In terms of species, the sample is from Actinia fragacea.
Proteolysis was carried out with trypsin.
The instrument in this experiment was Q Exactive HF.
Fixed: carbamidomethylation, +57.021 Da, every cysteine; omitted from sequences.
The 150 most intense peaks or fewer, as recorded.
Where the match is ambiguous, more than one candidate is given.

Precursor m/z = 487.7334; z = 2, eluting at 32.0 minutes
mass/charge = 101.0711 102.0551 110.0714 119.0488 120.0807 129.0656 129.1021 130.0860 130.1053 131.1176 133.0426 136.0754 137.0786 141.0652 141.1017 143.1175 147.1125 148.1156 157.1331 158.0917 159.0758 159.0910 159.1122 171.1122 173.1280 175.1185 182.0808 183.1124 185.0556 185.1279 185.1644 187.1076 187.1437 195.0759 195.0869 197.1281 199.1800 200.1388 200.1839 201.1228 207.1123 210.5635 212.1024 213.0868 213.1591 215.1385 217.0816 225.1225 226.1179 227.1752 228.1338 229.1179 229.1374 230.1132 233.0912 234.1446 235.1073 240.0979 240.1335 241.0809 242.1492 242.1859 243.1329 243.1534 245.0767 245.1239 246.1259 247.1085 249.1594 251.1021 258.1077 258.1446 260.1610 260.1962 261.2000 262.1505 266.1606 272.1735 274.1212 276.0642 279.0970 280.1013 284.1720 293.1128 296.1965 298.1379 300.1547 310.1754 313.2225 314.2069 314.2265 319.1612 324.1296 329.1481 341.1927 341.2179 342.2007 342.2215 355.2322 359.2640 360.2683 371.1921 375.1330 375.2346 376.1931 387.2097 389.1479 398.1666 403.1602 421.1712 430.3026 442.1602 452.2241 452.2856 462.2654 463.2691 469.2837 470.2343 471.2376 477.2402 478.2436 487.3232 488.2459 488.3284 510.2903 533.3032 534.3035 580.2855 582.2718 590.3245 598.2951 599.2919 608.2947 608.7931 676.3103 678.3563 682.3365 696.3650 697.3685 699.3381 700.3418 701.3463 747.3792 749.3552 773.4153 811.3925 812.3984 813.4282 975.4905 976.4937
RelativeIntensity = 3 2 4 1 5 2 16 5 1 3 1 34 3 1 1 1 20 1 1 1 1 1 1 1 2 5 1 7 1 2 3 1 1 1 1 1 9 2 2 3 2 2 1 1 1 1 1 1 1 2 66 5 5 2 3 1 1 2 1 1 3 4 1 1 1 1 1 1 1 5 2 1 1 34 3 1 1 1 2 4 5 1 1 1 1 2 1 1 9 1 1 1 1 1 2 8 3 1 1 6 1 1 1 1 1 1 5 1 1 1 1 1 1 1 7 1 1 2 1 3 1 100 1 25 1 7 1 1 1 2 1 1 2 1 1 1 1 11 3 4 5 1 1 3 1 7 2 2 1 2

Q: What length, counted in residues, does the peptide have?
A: Peptide length = 8 residues.

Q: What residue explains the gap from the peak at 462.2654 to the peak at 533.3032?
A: Measured gap 71.0378 versus residue mass 71.0371: a match to alanine (A).

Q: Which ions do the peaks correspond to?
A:
y(1): 175.1185
y(2): 262.1505
y(3): 375.2346
y(4): 462.2654
y(5): 533.3032
y(6): 696.3650
y(7): 811.3925
b(2): 279.0970
b(3): 442.1602
y(1)-NH3: 158.0917
y(2)-NH3: 245.1239
y(6)-H2O: 678.3563
a(2): 251.1021
imm(Y): 136.0754
imm(Y) iso1: 137.0786
b(2) iso1: 280.1013
y(4) iso1: 463.2691
y(5) iso1: 534.3035
y(6) iso1: 697.3685
y(7) iso1: 812.3984

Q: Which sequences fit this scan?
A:
1. YDYASLSR [very high, 99%]

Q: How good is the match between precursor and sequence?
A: m/z calculated: 487.7325. Resulting error: +1.8 ppm.

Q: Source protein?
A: von Willebrand factor A domain-containing protein 7-like (LOC116305892, A0A6P8IX66, Actinia tenebrosa), residues 394 to 401.

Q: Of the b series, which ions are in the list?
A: b2 and b3.

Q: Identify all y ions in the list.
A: y1, y2, y3, y4, y5, y6 and y7.